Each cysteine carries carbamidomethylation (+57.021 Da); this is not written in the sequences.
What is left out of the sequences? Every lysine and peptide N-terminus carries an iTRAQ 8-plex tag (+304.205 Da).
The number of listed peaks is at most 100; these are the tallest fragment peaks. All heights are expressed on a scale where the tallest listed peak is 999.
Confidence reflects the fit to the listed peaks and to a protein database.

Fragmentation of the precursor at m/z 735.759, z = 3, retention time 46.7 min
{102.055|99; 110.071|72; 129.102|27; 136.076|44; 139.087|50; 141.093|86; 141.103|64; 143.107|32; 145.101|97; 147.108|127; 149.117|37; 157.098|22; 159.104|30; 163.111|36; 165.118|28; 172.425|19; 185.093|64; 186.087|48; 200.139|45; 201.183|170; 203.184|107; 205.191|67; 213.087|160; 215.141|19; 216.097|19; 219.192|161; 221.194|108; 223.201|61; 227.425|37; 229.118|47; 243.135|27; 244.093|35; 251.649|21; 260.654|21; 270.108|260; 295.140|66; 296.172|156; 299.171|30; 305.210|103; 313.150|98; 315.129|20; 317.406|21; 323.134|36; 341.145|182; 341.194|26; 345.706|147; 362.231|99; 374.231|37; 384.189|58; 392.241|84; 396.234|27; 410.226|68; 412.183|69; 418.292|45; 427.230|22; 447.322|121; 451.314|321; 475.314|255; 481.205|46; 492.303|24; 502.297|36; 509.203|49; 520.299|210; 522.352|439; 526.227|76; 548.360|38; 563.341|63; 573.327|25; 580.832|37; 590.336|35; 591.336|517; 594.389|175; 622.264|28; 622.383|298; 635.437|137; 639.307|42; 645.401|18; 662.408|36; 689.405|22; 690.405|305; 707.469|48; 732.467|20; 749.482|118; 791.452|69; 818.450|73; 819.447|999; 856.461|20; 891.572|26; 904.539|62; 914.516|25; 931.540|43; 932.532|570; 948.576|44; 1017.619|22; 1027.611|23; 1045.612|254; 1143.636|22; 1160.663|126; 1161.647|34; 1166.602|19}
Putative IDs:
- SQAVELLPDGAANLAK	0.99
PTMs: only the fixed ones; Chemical formula: C83[13C]14H165N25[15N]2O30; Matched intensity: 60%; Cleavages seen: 12 of 15; From protein: Coiled-coil domain-containing protein 22 (CCDC22, A0A452DRZ6); Taxon: Capra hircus; Precursor neutral mass: 2204.255 Da; Order taken from the database: P8-D9, G10-A12
Fragment matches: 451.31 (y1) | 522.35 (y2) | 635.44 (y3) | 749.48 (y4) | 948.58 (y7) | 1160.66 (y9) | 580.83 (y9++) | 392.24 (b1) | 520.30 (b2) | 591.34 (b3) | 690.41 (b4) | 819.45 (b5) | 932.53 (b6) | 1045.61 (b7) | 732.47 (y4-NH3) | 931.54 (y7-NH3) | 1143.64 (y9-NH3) | 502.30 (b2-H2O) | 573.33 (b3-H2O) | 914.52 (b6-H2O) | 1027.61 (b7-H2O) | 492.30 (a2) | 563.34 (a3) | 662.41 (a4) | 791.45 (a5) | 904.54 (a6) | 1017.62 (a7) | 185.09 (int(PD-CO)) | 186.09 (int(AN)) | 213.09 (int(PD)) | 229.12 (int(VE)) | 243.14 (int(EL)) | 244.09 (int(DGA)) | 270.11 (int(PDG)) | 299.17 (int(QAV)) | 315.13 (int(DGAA)) | 341.15 (int(PDGA)) | 412.18 (int(PDGAA)) | 526.23 (int(PDGAAN)) | 102.06 (immonium E) | 305.21 (cleaved tag)

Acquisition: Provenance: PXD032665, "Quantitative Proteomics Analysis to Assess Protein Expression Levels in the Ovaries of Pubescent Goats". Organism of origin: Capra hircus. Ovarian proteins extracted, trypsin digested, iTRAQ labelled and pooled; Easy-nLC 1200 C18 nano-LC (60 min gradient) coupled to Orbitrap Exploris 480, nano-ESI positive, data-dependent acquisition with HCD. Sample details: strain: Anhui white goat; material: ovary; itraq mix: prepubertal and pubertal ovaries. Digestion protease: trypsin.